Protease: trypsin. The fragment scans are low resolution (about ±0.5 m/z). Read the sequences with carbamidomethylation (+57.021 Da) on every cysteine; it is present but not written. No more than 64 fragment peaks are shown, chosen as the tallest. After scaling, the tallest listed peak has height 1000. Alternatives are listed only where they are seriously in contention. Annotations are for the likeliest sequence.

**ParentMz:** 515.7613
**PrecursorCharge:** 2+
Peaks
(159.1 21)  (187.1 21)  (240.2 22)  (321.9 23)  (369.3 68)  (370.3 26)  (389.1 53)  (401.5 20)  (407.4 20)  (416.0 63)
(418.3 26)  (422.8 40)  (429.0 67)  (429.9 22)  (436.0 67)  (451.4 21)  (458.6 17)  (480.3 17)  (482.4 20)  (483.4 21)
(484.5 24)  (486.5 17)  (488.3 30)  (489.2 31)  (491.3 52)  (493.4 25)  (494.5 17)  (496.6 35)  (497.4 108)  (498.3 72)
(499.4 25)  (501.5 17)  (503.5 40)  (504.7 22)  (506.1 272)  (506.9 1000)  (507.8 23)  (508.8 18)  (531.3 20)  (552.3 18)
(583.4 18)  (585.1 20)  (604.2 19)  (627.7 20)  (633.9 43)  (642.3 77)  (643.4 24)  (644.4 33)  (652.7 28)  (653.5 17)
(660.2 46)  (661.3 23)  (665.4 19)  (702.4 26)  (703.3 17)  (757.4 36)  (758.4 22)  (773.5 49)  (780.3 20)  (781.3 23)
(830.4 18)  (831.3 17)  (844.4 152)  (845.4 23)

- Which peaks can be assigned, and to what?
  y5+ 642.3; y6+ 757.4; y7+ 844.4; b2+ 187.1; b4+ 389.1; a2+ 159.1; parent-H2O++ 506.9; y5+ iso1 643.4; y6+ iso1 758.4; y7+ iso1 845.4

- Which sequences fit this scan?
  SVSDPELQR, probability 0.90